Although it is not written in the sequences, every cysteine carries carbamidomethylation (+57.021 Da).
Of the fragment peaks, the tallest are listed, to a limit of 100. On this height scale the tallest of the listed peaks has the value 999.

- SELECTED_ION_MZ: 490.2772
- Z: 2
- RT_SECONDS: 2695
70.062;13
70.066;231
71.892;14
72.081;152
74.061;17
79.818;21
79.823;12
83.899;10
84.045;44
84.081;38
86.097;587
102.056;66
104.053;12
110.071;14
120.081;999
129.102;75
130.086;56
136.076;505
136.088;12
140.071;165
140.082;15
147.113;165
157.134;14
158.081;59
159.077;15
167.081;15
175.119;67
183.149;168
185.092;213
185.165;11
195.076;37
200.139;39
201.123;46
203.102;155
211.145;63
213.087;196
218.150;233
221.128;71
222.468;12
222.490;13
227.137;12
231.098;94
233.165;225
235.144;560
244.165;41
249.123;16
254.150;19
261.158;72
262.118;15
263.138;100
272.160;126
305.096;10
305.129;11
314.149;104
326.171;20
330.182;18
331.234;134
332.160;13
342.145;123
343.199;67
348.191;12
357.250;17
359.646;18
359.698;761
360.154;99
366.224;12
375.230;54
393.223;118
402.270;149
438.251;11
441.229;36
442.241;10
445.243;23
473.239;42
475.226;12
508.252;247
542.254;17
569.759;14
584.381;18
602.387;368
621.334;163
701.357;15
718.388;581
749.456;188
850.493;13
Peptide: ETFLSALAK (confidence 99%)
Precursor mass error: +1.3 ppm | Cleavages seen: 6 of 8 | Organism: Psylliodes chrysocephalus | Observed mass: 978.540 Da
Assigned peaks:
imm. F 120.081
imm. L/I 86.097
y6 602.387
y2 218.150
b2-H2O 213.087
y7 749.456
y1 147.113
a2 203.102
y4 402.270
y3 331.234
LSA internal 272.160
b3-H2O 360.154
b2 231.098
y1-H2O 129.102
SALA internal 343.199
a1 102.056
y1-NH3 130.086
y7++ 375.230
y2-NH3 201.123
imm. E-H2O 84.045
b4-H2O 473.239
y2-H2O 200.139
imm. K-NH3 84.081
LSA-H2O internal 254.150
FLS-H2O internal 330.182
y6-H2O 584.381
imm. T 74.061
FLS internal 348.191
y7-H2O++ 366.224

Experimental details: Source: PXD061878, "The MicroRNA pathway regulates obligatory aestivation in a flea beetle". This one is from Psylliodes chrysocephalus. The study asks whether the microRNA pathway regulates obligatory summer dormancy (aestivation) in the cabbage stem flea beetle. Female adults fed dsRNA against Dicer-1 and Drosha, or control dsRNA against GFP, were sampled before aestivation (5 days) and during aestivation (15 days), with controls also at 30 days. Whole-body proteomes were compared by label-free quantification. Sample details: material: whole body, adult females (pool of 4). The protein sample was treated with trypsin for digestion. The peptide ions were fragmented by HCD; the mass spectrometer was Q Exactive.